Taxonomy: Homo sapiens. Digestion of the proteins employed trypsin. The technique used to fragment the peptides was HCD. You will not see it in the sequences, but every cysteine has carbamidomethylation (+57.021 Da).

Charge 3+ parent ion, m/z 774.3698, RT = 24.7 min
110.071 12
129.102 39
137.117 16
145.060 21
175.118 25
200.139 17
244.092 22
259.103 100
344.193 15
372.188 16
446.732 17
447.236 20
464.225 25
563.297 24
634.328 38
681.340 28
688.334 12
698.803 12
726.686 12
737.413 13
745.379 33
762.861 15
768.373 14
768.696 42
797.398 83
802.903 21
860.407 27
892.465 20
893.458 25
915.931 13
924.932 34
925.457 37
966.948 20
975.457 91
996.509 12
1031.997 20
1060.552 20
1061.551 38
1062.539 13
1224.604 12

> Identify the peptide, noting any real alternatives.
SGNLTEDDKHNNAKYAVSMAR
Certainty: confident, 99%

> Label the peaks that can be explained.
175.118 y1; 464.225 y4; 563.297 y5; 634.328 y6; 797.398 y7; 1224.604 y11; 681.340 y12(2+); 745.379 y13(2+); 802.903 y14(2+); 860.407 y15(2+); 924.932 y16(2+); 975.457 y17(2+); 1031.997 y18(2+); 688.334 y18(3+); 145.060 b2; 259.103 b3; 372.188 b4; 698.803 b13(2+); 762.861 b14(2+); 915.931 y16-H2O(2+); 966.948 y17-NH3(2+); 344.193 a4; 768.373 precursor-H2O(3+); 768.696 precursor-NH3(3+); 200.139 int(AK); 110.071 immonium H